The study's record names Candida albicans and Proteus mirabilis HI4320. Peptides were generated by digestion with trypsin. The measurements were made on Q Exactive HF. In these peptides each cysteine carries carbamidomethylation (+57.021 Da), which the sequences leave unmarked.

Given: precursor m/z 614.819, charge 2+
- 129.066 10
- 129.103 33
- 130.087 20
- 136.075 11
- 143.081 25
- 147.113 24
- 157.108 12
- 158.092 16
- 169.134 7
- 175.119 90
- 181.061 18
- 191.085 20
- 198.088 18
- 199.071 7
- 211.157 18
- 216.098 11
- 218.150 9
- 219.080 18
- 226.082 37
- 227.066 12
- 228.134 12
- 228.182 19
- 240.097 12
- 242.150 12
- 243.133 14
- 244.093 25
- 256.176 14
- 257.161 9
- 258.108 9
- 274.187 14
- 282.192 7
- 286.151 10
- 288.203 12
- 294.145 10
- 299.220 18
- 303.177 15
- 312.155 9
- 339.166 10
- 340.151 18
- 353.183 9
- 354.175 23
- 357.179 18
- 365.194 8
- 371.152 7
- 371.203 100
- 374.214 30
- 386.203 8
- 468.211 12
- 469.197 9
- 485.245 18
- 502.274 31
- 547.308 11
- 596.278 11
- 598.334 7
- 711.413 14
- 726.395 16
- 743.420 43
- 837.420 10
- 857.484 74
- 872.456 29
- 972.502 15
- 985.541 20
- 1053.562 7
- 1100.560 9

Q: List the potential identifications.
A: QDLEQLQAGAR
Est. probability: 99%
Other candidates: none close

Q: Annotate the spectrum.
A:
  175.12 y_1+
  743.42 y_7+
  226.08 b_2-H2O+
  502.27 y_5+
  374.21 y_4+
  872.46 y_8+
  244.09 b_2+
  985.54 y_9+
  357.18 b_3+
  485.25 y_5-NH3+
  340.15 b_3-NH3+
  726.40 y_7-NH3+
  158.09 y_1-NH3+
  303.18 y_3+
  243.13 int(LE)
  227.07 b_2-NH3+
  468.21 b_4-H2O+
  242.15 int(QL)
  157.11 y_1-H2O+
  240.10 int(EQ-H2O)
  216.10 a_2+
  339.17 b_3-H2O+
  129.07 int(AG)
  837.42 b_7-H2O+
  286.15 y_3-NH3+
  258.11 int(EQ)
  1100.56 y_10+
  469.20 b_4-NH3+
  598.33 y_6-NH3+

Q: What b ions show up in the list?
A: b2 and b3.

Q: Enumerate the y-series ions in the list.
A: y1, y3, y4, y5, y7, y8, y9 and y10.

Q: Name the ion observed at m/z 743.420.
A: At m/z 743.420: y_7+, corresponding to the last 7 residues (QLQAGAR), charge 1+.

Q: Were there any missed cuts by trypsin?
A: Missed sites: 0.